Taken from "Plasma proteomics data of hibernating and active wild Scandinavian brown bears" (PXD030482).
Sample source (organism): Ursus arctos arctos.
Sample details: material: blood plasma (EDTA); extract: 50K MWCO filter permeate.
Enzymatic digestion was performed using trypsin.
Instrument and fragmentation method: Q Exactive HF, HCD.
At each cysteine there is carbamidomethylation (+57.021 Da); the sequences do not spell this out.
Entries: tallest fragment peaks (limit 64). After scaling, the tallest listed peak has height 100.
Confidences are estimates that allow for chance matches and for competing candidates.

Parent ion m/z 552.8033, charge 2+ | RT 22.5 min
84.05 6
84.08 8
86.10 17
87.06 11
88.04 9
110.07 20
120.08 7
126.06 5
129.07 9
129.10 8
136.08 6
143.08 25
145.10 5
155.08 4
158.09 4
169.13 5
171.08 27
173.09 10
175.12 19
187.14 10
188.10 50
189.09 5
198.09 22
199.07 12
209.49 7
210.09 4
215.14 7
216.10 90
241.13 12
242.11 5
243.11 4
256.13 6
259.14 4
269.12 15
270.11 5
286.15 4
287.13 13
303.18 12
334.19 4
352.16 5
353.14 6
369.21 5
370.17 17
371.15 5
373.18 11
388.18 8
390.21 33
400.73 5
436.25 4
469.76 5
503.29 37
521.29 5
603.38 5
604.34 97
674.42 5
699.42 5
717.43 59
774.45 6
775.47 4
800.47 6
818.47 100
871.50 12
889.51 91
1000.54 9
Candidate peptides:
1. NTATLTISGAR: 99%
PTMs: none | Chemical formula: C45H81N15O17 | Error: -1.3 ppm | Share of listed intensity explained: 78% | Bond coverage: 8 of 10 | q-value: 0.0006 | Cleavage: one end was not made by the enzyme
Assigned peaks: {"86.10": "immonium L/I", "87.06": "a1", "129.07": "internal GA", "145.10": "internal TA-CO", "155.08": "internal TA-H2O", "158.09": "y1-NH3", "173.09": "internal TA", "175.12": "y1", "187.14": "internal TL-CO", "188.10": "a2", "198.09": "b2-H2O", "199.07": "b2-NH3", "215.14": "internal TL", "216.10": "b2", "259.14": "a3", "269.12": "b3-H2O", "270.11": "b3-NH3", "286.15": "y3-NH3", "287.13": "b3", "303.18": "y3", "370.17": "b4-H2O", "371.15": "b4-NH3", "373.18": "y4-NH3", "388.18": "b4", "390.21": "y4", "400.73": "y8-H2O^2+", "436.25": "y9-H2O^2+", "503.29": "y5", "604.34": "y6", "699.42": "y7-H2O", "717.43": "y7", "800.47": "y8-H2O", "818.47": "y8", "871.50": "y9-H2O", "889.51": "y9"}